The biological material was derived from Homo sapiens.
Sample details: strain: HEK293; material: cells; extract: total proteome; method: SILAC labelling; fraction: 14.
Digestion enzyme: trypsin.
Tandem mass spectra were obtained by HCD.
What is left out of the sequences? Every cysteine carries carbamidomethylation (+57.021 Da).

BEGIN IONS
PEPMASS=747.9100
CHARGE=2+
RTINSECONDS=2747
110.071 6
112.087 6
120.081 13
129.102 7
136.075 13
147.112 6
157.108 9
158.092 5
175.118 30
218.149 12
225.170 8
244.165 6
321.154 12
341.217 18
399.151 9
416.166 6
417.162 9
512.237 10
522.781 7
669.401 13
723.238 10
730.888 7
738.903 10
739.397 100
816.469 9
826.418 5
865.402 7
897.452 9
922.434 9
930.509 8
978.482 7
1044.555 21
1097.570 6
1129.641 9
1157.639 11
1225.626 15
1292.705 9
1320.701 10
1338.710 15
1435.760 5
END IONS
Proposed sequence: RLGASLAFNNIYR
Probability correct: 99%
Alternatives: none in contention
Formula: C67H107N21O18 | Monoisotopic mass: 1493.8103 Da | Precursor mass error: -3.2 ppm | Source protein: DNA-dependent protein kinase catalytic subunit (PRKDC, P78527) | Position in protein: 1075-1087 | Organism: Homo sapiens | Order taken from the database: G3-A4, S5-L6
Assignments: 739.397: precursor-NH3²⁺, 175.118: y1, 1044.555: b10, 1338.710: y12, 1225.626: y11, 120.081: immonium F, 669.401: b7, 136.075: immonium Y, 321.154: y2-NH3, 1157.639: b11, 1320.701: b12, 738.903: precursor-H2O²⁺, 157.108: y1-H2O, 897.452: y7, 816.469: b8, 1129.641: a11, 1292.705: a12, 930.509: b9, 522.781: b10²⁺, 112.087: immonium R-NH3, 1097.570: y9, 826.418: y6, 158.092: y1-NH3